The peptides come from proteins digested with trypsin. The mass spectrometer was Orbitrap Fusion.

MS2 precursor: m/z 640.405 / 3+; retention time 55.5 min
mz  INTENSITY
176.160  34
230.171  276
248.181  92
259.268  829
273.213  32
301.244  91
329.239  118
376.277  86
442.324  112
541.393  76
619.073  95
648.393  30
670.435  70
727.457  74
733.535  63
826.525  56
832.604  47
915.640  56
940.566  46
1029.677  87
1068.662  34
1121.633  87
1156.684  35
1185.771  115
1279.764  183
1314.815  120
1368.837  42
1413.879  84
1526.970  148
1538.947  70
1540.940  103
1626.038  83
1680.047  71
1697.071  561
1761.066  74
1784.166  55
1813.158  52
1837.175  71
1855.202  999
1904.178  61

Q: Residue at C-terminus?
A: Lysine, symbol K.

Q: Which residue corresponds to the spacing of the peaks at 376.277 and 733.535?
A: The gap amounts to 357.258; the matching residue is lysine (K) with a TMT 6/10/11-plex tag at residue mass 357.258.

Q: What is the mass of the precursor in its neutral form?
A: 1918.193 Da, obtained as 3 × (m/z − 1.00728).

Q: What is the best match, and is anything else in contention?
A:
* (tmt)-VLVEGVNM(ox)VK(tmt)K(tmt) | near certain

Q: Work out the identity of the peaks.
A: y1 +K(tmt) = 376.277 | y2 +K(tmt) = 733.535 | y3 +V = 832.604 | b1 +(tmt)-V = 329.239 | b2 +L = 442.324 | b3 +V = 541.393 | b4 +E = 670.435 | b5 +G = 727.457 | b6 +V = 826.525 | b7 +N = 940.566 | y4-CH4SO = 915.640 | y7-CH4SO = 1185.771 | y8-CH4SO = 1314.815 | y9-CH4SO = 1413.879 | y10-CH4SO = 1526.970 | a1 = 301.244 | p-CH4SO³⁺ = 619.073 | whole tag = 230.171

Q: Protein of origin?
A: Large ribosomal subunit protein uL24 (rplX, P0CI78), residues 33 to 43.

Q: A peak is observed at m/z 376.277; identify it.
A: For m/z 376.277, the assignment is y1: the last residue (K), charge 1+.

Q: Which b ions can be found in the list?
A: b1, b2, b3, b4, b5, b6 and b7.

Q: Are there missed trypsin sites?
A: No cut occurred after K10, so the count is 1.